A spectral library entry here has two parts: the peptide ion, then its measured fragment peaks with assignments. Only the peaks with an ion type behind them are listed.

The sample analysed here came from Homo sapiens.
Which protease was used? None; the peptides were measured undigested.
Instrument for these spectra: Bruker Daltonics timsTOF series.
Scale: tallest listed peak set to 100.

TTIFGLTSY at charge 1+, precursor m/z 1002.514
272.156 (10) = int GLT
316.186 (11) = b3
370.163 (18) = y3
463.247 (11) = b4
502.260 (80) = b5-H2O
520.275 (44) = b5
605.357 (17) = a6
615.346 (100) = b6-H2O
633.360 (40) = b6
669.317 (14) = y6-H2O
687.332 (43) = y6
716.395 (86) = b7-H2O
734.403 (44) = b7
782.403 (8) = y7-H2O
800.420 (12) = y7
803.424 (27) = b8-H2O
821.432 (7) = b8
984.492 (10) = precursor-H2O
985.497 (29) = precursor-NH3
986.517 (7) = precursor-NH3 iso1
Est. probability: 99%

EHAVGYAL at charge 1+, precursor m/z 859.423
267.100 (37) = b2
292.128 (4) = int GYA
338.140 (74) = b3
339.139 (9) = b3 iso1
391.195 (28) = int AVGY
409.212 (24) = a4
419.199 (23) = b4-H2O
437.206 (38) = b4
466.233 (8) = a5
476.218 (22) = b5-H2O
494.231 (29) = b5
522.281 (6) = y5
593.318 (26) = y6
629.295 (37) = a6
630.290 (11) = a6 iso1
639.294 (40) = b6-H2O
657.288 (66) = b6
700.338 (6) = a7
710.332 (28) = b7-H2O
711.325 (9) = b7-H2O iso1
728.327 (100) = b7
730.380 (16) = y7
841.406 (19) = precursor-H2O
842.396 (32) = precursor-NH3
Est. probability: 99%

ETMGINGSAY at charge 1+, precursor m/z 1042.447
302.147 (20) = int MGI
322.134 (9) = y3-H2O
416.193 (20) = int MGIN
419.155 (100) = b4
504.247 (48) = a5
511.209 (70) = y5
514.228 (64) = b5-H2O
532.242 (76) = b5
624.295 (11) = y6
628.268 (36) = b6-H2O
646.279 (49) = b6
663.311 (16) = y7-H2O
685.287 (69) = b7-H2O
703.302 (41) = b7
772.326 (31) = b8-H2O
790.332 (38) = b8
795.328 (22) = y8-NH3
812.360 (61) = y8
843.361 (68) = b9-H2O
861.377 (17) = b9
1024.436 (73) = precursor-H2O
Est. probability: 99%

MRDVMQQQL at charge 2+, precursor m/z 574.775
271.113 (2) = b2-NH3
370.207 (5) = y3-H2O
372.176 (3) = b6-H2O(2+)
388.159 (4) = int MQQ
403.169 (12) = b3
487.226 (5) = int VMQQ
498.259 (4) = y4-H2O
502.240 (39) = b4
566.271 (6) = precursor-NH3(2+)
605.288 (16) = a5
630.286 (5) = y5-NH3
633.283 (97) = b5
733.343 (19) = a6
744.302 (4) = b6-NH3
761.336 (100) = b6
844.366 (4) = y7-NH3
861.410 (22) = y7
871.397 (2) = b7-H2O
889.394 (70) = b7
1000.436 (6) = b8-NH3
1017.459 (20) = b8
Est. probability: 99%

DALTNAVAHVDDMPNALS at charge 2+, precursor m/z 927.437
396.217 (15) = int PNAL
401.201 (3) = b4
414.183 (3) = int MPNA
483.248 (7) = y5-H2O
484.239 (4) = y5-NH3
501.261 (78) = y5
515.243 (5) = b5
558.278 (4) = a6
586.280 (13) = b6
632.297 (8) = y6
667.332 (5) = b7-H2O
677.312 (8) = b13(2+)
685.346 (11) = b7
716.822 (5) = b14-H2O(2+)
725.831 (16) = b14(2+)
809.372 (9) = b16-H2O(2+)
834.410 (3) = y16(2+)
874.917 (11) = b17(2+)
893.443 (5) = b9
992.511 (8) = b10
1089.541 (6) = b11-H2O
1169.519 (12) = y11
1222.568 (28) = b12
1268.587 (4) = y12
1335.609 (5) = b13-H2O
1353.602 (100) = b13
1536.692 (15) = y15-H2O
1564.718 (42) = b15
1618.710 (29) = b16-NH3
Est. probability: 99%

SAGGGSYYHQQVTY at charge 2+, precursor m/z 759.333
283.123 (25) = y2
394.177 (3) = int HQQ
580.227 (9) = b7
609.766 (8) = b12-NH3(2+)
642.772 (5) = y11-H2O(2+)
680.287 (4) = y12(2+)
750.829 (2) = precursor-NH3(2+)
775.369 (12) = y6
880.349 (12) = b9
921.380 (7) = y7-NH3
938.436 (20) = y7
990.419 (3) = b10-H2O
1008.412 (13) = b10
1101.494 (22) = y8
1118.467 (7) = b11-H2O
1136.470 (94) = b11
1188.524 (11) = y9
1207.532 (19) = a12
1217.499 (2) = b12-H2O
1218.510 (3) = b12-NH3
1235.541 (100) = b12
1245.517 (8) = y10
1285.536 (2) = y11-NH3
1302.568 (9) = y11
1318.589 (51) = b13-H2O
1319.574 (4) = b13-NH3
1336.564 (47) = b13
1341.577 (11) = y12-H2O
1359.594 (27) = y12
1430.600 (8) = y13
Est. probability: 99%